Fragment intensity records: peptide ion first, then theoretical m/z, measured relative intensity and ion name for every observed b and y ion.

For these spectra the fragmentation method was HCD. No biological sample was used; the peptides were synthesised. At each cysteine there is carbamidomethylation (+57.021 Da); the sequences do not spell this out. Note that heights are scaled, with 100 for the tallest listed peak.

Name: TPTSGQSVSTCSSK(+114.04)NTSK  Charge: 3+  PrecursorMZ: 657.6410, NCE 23
147.11	8	y1
199.11	38	b2
234.14	8	y2
300.16	8	b3
335.19	11	y3
387.19	9	b4
433.22	15	y7 2+
449.24	15	y4
513.24	28	y8 2+
563.76	38	y9 2+
572.27	13	b6
607.28	35	y10 2+
659.30	18	b7
691.37	20	y5
700.33	24	y12 2+
758.37	27	b8
761.84	9	b14 2+
778.41	31	y6
792.87	44	y14 2+
836.38	69	y15 2+
845.40	22	b9
865.44	61	y7
869.39	15	b16 2+
886.91	100	y16 2+
935.43	8	y17 2+
1025.47	34	y8
1126.52	15	y9
1213.55	18	y10

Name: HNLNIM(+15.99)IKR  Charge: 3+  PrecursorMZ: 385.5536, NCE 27
175.12	42	y1
208.65	3	y3 2+
240.12	9	b4 2+
252.11	29	b2
282.17	11	y4 2+
296.66	3	b5 2+
303.21	27	y2
338.71	11	y5 2+
365.19	22	b3
395.73	8	y6 2+
416.30	61	y3
452.28	11	y7 2+
479.24	100	b4
509.30	21	y8 2+
563.33	32	y4
592.32	45	b5
676.42	9	y5
739.36	6	b6
790.46	13	y6

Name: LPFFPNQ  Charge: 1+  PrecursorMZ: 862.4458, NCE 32
147.08	4	y1
211.14	20	b2
261.12	18	y2
358.17	100	y3
358.21	33	b3
505.24	21	y4
602.33	2	b5
716.38	4	b6
749.36	10	y6

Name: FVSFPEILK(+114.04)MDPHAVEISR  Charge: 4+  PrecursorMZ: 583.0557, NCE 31
175.12	2	y1
247.14	18	b2
262.15	2	y2
334.18	4	b3
375.24	2	y3
406.22	15	y7 2+
454.75	100	y8 2+
481.24	1	b4
503.93	1	y12 3+
504.28	6	y4
512.26	3	y9 2+
577.78	7	y10 2+
578.30	5	b5
603.35	7	y5
616.99	56	y15 3+
666.02	5	y16 3+
674.38	19	y6
698.85	17	y11 2+
707.34	2	b6
755.40	16	y12 2+
811.44	3	y7
811.94	13	y13 2+
876.46	4	y14 2+
908.49	12	y8
924.99	28	y15 2+
1023.52	3	y9
1154.56	4	y10